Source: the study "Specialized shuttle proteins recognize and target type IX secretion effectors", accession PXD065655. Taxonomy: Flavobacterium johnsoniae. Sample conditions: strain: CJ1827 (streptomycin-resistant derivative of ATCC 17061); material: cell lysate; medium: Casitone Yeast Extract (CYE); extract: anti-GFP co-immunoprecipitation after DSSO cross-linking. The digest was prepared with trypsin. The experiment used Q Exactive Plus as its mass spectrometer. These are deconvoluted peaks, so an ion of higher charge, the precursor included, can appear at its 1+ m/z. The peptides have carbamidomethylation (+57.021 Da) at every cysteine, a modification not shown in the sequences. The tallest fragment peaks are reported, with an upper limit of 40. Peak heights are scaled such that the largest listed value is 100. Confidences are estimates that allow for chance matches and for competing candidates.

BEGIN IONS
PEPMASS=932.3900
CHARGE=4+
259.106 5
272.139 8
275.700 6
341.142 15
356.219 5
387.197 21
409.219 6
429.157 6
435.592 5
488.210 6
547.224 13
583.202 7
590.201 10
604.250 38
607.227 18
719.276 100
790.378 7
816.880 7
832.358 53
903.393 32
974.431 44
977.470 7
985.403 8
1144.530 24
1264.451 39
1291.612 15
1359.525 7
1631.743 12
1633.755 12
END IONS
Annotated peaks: 259.106 is b2-NH3+, 272.139 is y2-H2O+, 341.142 is internal-PNE, 387.197 is y3+, 429.157 is internal-PDTD, 488.210 is internal-PNEF, 547.224 is y4+, 590.201 is b5-NH3+, 604.250 is y5+, 607.227 is b5+, 719.276 is y6+, 832.358 is y7+, 903.393 is y8+, 974.431 is y9+, 1144.530 is y11+, 1264.451 is b12+, 1291.612 is y12+, 1359.525 is b13-H2O+, 1631.743 is y15+
Possible identities:
1) QFNGCPDTDGDGIVDASDACPNEFGLAALN(deam)GCPDR (confidence 0.90)
Intensity explained: 87%
Cleavages seen: 12 of 34
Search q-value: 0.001
Source protein: Thrombospondin type 3 repeat-containing protein (SAMN05444388_109118, A0A1M5S404)
Protein's organism: Flavobacterium johnsoniae
Neutral mass: 3725.531 Da